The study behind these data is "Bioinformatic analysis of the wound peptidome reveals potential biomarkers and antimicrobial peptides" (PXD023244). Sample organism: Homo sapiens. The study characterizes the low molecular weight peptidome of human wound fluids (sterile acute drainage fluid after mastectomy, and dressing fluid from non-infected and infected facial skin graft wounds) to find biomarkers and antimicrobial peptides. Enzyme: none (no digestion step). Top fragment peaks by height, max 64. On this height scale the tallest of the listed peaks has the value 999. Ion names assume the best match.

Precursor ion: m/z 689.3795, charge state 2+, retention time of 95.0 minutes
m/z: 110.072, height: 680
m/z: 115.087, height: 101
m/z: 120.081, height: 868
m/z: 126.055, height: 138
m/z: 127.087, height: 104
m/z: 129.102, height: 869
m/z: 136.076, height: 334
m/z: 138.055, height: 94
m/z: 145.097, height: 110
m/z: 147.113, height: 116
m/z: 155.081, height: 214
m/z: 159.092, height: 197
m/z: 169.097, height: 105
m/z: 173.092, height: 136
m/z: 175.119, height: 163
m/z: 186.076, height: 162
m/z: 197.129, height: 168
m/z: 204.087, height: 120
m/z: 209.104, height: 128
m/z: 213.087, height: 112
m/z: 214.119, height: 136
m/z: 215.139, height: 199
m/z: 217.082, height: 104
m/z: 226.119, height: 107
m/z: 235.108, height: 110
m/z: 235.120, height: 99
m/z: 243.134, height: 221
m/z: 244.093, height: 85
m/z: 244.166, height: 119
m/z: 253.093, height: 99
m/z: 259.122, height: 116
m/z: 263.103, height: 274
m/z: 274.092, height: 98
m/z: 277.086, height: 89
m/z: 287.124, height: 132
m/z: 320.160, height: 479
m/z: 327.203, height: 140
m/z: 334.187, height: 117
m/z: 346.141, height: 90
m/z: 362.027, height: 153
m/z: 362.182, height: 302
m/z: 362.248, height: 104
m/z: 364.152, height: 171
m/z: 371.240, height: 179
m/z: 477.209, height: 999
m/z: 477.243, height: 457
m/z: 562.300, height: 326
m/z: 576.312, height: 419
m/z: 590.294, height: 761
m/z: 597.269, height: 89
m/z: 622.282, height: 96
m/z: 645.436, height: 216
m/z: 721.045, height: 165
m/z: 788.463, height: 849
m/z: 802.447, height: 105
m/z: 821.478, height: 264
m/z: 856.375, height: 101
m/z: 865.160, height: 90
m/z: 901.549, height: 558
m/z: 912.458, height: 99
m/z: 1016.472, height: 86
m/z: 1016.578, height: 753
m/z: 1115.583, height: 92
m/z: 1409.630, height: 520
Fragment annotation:
y1: 175.12
y5: 477.24
y6: 576.31
y8: 788.46
y9: 901.55
y10: 1016.58
b3: 362.18
b4: 477.21
b5: 590.29
b7: 802.45
a2: 197.13
a3: 334.19
a5: 562.30
int(VGG): 214.12
int(HD): 253.09
int(LVGG): 327.20
immonium H: 110.07
Best candidate: [-17.0265]-QIHDIVLVGGSTR
Est. probability: 0.99
Modifications: cyclisation to pyroglutamate on the N-terminus
Chemical formula: C60H100N18O19
Theoretical neutral mass: 1376.7412 Da
Matched intensity: 45%
Backbone bonds with an ion: 6 of 12
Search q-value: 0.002
Measured neutral mass: 1376.744 Da
Order not fixed by the main ion series: Q1-H3, V6-L7, G9-T12